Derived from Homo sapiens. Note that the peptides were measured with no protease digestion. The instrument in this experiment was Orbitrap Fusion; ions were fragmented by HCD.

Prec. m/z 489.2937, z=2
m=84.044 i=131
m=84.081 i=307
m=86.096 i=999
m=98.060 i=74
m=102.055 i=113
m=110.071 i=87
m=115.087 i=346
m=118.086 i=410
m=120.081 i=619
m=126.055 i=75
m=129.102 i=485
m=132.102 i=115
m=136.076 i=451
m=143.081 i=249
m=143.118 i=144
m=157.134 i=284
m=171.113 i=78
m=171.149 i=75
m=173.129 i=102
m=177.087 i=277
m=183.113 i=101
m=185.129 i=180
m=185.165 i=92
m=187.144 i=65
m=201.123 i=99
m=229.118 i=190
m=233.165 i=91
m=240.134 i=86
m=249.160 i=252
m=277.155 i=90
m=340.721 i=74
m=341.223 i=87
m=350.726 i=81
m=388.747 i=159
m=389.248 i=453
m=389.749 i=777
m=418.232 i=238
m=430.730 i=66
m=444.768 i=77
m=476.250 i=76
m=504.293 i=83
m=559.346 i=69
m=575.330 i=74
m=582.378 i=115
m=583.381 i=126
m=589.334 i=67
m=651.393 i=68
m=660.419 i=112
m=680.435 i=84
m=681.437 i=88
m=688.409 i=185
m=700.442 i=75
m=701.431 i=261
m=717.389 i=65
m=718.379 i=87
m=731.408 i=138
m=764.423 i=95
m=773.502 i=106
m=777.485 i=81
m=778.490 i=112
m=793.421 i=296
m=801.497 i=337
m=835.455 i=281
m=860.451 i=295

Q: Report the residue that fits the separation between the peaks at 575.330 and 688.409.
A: The interval measures 113.079 and matches leucine or isoleucine (L/I), residue mass 113.084.

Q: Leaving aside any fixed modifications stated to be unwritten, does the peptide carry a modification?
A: No, none to report.

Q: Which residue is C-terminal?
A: Residue: alanine (A).

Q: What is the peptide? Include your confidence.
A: YIARAILSA
How sure: very high
Also possible: none in contention

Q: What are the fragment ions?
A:
mz,ion
86.096,immonium L/I
136.076,immonium Y
177.087,y2
249.160,a2
277.155,b2
444.768,b8^2
504.293,b4
575.330,b5
660.419,a6
688.409,b6
701.431,y7
773.502,a7
801.497,b7